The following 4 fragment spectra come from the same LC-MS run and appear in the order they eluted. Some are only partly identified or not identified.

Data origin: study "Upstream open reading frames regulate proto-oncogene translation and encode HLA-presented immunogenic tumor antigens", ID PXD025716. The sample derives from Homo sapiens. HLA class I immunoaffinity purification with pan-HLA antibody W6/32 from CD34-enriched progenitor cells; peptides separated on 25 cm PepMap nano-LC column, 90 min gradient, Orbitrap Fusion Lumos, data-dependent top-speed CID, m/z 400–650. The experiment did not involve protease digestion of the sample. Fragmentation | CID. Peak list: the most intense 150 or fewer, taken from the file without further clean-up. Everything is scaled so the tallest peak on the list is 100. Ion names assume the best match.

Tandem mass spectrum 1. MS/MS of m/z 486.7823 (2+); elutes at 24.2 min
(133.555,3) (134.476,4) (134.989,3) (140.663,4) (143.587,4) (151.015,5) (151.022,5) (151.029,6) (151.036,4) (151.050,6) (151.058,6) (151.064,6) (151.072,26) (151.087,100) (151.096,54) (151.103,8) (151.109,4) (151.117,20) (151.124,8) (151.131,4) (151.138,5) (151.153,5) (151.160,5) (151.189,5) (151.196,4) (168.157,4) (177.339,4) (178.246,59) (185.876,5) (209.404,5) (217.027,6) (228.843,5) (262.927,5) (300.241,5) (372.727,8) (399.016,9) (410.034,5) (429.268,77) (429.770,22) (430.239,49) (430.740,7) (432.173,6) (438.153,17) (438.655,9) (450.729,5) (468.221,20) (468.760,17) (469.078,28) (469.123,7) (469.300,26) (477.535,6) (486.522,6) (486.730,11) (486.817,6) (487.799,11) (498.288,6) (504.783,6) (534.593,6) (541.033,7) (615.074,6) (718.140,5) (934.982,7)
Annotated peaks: none made
Suggested sequence: no confident match

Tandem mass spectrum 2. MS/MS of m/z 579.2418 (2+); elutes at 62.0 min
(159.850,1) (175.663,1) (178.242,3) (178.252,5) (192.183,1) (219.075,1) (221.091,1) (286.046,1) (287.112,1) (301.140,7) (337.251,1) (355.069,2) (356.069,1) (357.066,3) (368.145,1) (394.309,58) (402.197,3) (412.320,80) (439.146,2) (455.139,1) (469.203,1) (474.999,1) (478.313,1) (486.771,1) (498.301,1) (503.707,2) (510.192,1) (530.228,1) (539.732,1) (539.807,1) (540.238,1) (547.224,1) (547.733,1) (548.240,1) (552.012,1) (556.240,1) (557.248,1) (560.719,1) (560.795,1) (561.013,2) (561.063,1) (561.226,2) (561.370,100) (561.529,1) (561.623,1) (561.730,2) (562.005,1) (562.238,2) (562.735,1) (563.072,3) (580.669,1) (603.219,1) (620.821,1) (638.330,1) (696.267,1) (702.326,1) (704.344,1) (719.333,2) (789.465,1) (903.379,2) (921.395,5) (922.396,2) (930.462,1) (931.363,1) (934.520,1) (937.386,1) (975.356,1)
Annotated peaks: none made
Suggested sequence: no confident match

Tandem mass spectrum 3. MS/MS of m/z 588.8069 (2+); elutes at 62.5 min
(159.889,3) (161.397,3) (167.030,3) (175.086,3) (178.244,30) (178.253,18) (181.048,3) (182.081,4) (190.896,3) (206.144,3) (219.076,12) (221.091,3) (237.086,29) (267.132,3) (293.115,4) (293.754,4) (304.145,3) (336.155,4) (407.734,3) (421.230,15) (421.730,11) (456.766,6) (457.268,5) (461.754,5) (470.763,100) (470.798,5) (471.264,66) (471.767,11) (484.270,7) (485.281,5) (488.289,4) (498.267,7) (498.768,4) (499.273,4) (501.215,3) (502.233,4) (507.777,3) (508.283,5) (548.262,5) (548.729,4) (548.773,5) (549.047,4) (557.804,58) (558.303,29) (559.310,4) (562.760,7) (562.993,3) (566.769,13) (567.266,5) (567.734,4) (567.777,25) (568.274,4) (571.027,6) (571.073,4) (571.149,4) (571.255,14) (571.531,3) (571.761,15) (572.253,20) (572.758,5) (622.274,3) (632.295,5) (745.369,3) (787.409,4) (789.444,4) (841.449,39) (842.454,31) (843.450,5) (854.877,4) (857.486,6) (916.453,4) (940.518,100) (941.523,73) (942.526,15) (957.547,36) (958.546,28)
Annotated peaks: none made
Suggested sequence: not identified

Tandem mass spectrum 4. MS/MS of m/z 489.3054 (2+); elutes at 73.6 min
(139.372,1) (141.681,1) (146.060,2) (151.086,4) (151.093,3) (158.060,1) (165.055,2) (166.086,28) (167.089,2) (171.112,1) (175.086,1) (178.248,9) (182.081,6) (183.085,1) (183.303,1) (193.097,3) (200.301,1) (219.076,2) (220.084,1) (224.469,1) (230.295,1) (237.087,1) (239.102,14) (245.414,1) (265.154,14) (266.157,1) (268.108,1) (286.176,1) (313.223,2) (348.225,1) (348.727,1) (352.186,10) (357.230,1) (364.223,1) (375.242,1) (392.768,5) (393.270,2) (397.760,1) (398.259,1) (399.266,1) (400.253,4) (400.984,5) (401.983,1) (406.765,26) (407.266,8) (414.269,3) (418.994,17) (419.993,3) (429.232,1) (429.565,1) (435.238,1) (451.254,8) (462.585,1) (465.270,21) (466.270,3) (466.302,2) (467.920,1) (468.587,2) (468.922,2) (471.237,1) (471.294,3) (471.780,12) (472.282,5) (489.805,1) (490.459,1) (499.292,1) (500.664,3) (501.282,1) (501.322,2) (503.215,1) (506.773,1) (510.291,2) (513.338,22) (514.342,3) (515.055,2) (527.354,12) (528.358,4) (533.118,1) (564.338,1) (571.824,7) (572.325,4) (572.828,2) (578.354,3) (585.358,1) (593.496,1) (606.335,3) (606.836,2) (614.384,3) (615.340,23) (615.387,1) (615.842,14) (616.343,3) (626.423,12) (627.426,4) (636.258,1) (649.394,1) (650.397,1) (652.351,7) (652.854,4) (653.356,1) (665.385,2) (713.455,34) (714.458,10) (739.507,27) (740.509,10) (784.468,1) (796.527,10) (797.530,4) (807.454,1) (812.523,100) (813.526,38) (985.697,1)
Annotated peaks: 166.086 = y1 +F | 265.154 = y2 +V | 364.223 = y3 +V | 451.254 = y4 +S | 564.338 = y5 +L | 665.385 = y6 +T | 313.223 = b3 +KAL | 414.269 = b4 +T | 527.354 = b5 +L | 614.384 = b6 +S | 713.455 = b7 +V | 357.230 = b7++ | 812.523 = b8 +V | 406.765 = b8++ | 348.225 = b7-H2O++ | 397.760 = b8-H2O++ | 286.176 = ALT internal | 167.089 = y1 iso1 | 266.157 = y2 iso1 | 398.259 = b8-H2O++ iso1 | 407.266 = b8++ iso1 | 528.358 = b5 iso1 | 615.387 = b6 iso1 | 714.458 = b7 iso1 | 813.526 = b8 iso1
Suggested sequence: KALTLSVVF (95%)
Modified residues: none
Calculated monoisotopic mass: 976.5957 Da
Backbone bonds with an ion: 6 of 8
Looks chimeric with: KSLALLLGY/2 at m/z 489.31, with 182.081 = y1 | 239.102 = y2 | 352.186 = y3 | 400.253 = b4 | 465.270 = y4 | 513.338 = b5 | 578.354 = y5 | 626.423 = b6 | 649.394 = y6 | 739.507 = b7 | 796.527 = b8